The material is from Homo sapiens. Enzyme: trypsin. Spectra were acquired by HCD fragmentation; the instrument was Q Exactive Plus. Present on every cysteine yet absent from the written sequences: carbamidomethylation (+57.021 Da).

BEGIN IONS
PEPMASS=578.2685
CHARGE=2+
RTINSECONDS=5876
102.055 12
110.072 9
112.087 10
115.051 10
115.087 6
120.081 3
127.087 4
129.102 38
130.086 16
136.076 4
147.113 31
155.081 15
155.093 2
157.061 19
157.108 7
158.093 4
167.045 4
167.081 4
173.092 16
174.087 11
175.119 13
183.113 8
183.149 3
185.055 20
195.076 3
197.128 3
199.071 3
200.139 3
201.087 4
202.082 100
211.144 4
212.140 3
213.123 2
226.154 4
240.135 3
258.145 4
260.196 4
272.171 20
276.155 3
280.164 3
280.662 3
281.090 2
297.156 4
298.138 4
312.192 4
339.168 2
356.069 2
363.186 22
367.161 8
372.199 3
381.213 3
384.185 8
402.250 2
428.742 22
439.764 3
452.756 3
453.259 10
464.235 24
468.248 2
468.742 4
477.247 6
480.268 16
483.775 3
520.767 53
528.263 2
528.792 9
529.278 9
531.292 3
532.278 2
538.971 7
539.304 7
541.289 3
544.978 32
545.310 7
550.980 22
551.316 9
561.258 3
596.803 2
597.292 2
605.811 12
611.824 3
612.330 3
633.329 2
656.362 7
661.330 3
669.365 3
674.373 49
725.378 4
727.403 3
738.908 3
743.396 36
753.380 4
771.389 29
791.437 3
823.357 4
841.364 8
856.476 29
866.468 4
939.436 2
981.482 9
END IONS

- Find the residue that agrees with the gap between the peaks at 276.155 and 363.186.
  Observed 87.031, residue mass 87.032, matched to serine (S).

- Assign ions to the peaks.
    147.113 y1
  276.155 y2
  363.186 y3
  464.235 y4
  674.373 y6
  841.364 y7
  202.082 b2
  129.102 y1-H2O
  130.086 y1-NH3
  258.145 y2-H2O
  656.362 y6-H2O
  743.396 y7-H3PO4
  823.357 y7-H2O
  372.199 y7-H3PO4++
  856.476 y8-H3PO4
  428.742 y8-H3PO4++
  185.055 b2-NH3
  297.156 b3-H2O
  298.138 b3-NH3
  384.185 b4-H3PO4
  174.087 a2
  529.278 precursor-H3PO4++
  183.149 internal-PL-CO
  211.144 internal-PL
  281.090 internal-IS[Phospho]
  312.192 internal-PLT
  528.263 internal-PLTSE
  102.055 E immonium

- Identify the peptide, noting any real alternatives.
  SNIS[Phospho]PLTSEK
Estimated confidence: near certain, 99%

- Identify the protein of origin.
  PR domain zinc finger protein 1 (PRDM1, O75626), residues 269 to 278.